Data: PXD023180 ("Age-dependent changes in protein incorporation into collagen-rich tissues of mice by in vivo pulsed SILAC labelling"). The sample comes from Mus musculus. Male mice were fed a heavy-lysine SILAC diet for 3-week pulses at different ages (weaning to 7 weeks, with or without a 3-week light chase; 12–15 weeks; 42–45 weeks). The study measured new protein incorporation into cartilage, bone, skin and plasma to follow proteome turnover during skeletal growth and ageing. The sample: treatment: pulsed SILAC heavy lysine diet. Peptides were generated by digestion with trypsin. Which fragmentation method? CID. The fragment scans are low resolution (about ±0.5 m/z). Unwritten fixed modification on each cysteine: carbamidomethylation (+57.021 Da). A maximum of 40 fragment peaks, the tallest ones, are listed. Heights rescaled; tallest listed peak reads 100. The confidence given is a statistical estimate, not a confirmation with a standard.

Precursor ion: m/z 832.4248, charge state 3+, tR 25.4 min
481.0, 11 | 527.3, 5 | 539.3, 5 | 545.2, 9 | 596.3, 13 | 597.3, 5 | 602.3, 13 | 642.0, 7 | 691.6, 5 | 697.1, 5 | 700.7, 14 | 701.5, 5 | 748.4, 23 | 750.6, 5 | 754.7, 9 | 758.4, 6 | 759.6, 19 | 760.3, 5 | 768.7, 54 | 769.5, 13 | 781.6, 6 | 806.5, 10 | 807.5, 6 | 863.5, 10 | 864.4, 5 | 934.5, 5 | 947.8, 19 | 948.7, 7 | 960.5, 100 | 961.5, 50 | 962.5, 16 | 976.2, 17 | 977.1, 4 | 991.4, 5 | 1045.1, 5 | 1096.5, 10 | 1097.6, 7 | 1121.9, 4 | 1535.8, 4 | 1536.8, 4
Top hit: GPVGPHGPPGKDGTSGHPGPIGPP[Oxidation]GPR 35%
Precursor neutral mass: 2494.253 Da
Assignments:
  539.3 y5
  596.3 y6
  806.5 y8
  863.5 y9
  960.5 y10
  481.0 y10++
  700.7 y15++
  947.8 y20++
  976.2 y21++
  748.4 y24+++
  602.3 b7
  1096.5 b12
  1535.8 b17
  768.7 b17++
  527.3 b6-H2O
  759.6 b17-H2O++
  545.2 b6 or b18+++
  597.3 y6 M+1
  807.5 y8 M+1
  864.4 y9 M+1
  961.5 y10 M+1
  1536.8 b17 M+1